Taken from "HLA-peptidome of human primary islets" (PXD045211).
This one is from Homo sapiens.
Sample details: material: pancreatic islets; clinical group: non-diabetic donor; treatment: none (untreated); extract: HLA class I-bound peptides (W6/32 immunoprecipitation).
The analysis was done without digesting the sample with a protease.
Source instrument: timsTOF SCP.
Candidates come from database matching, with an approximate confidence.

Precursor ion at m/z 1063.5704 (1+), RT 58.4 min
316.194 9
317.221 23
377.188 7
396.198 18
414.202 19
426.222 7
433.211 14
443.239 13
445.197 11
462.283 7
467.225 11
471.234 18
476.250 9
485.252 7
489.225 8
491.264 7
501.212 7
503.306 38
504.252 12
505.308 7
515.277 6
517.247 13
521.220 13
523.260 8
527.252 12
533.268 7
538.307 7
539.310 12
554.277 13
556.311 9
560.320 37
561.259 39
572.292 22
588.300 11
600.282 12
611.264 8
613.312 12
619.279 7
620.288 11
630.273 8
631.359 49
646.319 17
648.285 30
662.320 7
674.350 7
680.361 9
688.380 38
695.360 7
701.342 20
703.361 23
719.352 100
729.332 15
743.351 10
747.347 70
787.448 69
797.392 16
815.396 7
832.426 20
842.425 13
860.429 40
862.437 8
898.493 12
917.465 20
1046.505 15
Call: FEVGAGWIGK
Match probability: 0.99
Close rivals: -
Chemical formula: C51H74N12O13
Monoisotopic mass: 1062.5498 Da
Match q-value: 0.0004
Organism: Homo sapiens
Stretches of unproven order: F1-E2
Peak assignments:
316.194 9 none
317.221 23 y3
377.188 7 none
396.198 18 none
414.202 19 none
426.222 7 none
433.211 14 b4
443.239 13 none
445.197 11 none
462.283 7 none
467.225 11 none
471.234 18 none
476.250 9 a5
485.252 7 none
489.225 8 none
491.264 7 none
501.212 7 none
503.306 38 y4
504.252 12 b5
505.308 7 none
515.277 6 none
517.247 13 none
521.220 13 none
523.260 8 none
527.252 12 none
533.268 7 a6
538.307 7 none
539.310 12 none
554.277 13 none
556.311 9 none
560.320 37 y5
561.259 39 b6
572.292 22 none
588.300 11 none
600.282 12 none
611.264 8 none
613.312 12 none
619.279 7 none
620.288 11 none
630.273 8 none
631.359 49 y6
646.319 17 none
648.285 30 none
662.320 7 none
674.350 7 none
680.361 9 none
688.380 38 y7
695.360 7 none
701.342 20 none
703.361 23 none
719.352 100 a7
729.332 15 b7-H2O
743.351 10 none
747.347 70 b7
787.448 69 y8
797.392 16 none
815.396 7 none
832.426 20 none
842.425 13 b8-H2O
860.429 40 b8
862.437 8 none
898.493 12 y9-H2O
917.465 20 b9
1046.505 15 none